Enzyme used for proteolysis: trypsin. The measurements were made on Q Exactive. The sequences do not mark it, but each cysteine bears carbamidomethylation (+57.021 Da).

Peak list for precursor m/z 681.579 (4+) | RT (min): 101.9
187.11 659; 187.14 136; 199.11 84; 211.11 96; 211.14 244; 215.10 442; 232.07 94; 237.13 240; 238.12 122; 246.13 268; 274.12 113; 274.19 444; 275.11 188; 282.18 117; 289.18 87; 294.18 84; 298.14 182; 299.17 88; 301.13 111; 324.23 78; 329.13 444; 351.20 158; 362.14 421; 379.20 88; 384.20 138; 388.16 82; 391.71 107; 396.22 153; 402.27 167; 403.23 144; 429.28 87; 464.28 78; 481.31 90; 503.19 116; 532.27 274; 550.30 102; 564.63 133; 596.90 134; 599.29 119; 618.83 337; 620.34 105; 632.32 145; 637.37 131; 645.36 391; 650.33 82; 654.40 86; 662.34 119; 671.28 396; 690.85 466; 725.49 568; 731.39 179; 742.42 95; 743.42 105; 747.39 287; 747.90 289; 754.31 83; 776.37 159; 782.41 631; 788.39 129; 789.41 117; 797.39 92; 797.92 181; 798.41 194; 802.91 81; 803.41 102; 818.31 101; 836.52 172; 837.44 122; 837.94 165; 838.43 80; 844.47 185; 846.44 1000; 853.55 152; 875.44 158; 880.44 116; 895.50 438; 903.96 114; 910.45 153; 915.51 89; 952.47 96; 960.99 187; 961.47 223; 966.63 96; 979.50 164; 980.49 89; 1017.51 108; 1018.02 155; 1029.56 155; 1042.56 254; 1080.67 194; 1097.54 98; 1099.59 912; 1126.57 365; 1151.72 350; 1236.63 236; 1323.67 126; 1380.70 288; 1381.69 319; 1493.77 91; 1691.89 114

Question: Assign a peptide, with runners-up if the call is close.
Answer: DVM[+15.9949]PACLNDPTLGSHGFIHLEEVR [almost certain, 99%]

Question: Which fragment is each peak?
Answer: 187.11: a2; 199.11: int(PT); 215.10: b2; 232.07: int(AC); 246.13: int(CL-CO); 274.12: int(CL); 274.19: y2; 298.14: b3-CH4SO; 299.17: y7³⁺; 329.13: int(PAC); 362.14: b3; 388.16: int(CLN); 391.71: y6²⁺; 403.23: y3; 503.19: int(CLND); 532.27: y4; 550.30: y9²⁺; 564.63: y15³⁺; 618.83: y10²⁺; 645.36: y5; 662.34: y11²⁺; 671.28: int(PACLND); 690.85: y12²⁺; 747.39: y13²⁺; 747.90: y13²⁺ iso1; 782.41: y6; 789.41: y14-NH3²⁺; 797.92: y14²⁺; 798.41: y14²⁺ iso1; 837.44: y15-H2O²⁺; 837.94: y15-NH3²⁺; 846.44: y15²⁺; 895.50: y7; 903.96: y16²⁺; 952.47: y17-NH3²⁺; 960.99: y17²⁺; 1017.51: y18²⁺; 1042.56: y8; 1097.54: y19²⁺; 1099.59: y9; 1236.63: y10; 1323.67: y11; 1380.70: y12; 1381.69: y12 iso1; 1493.77: y13; 1691.89: y15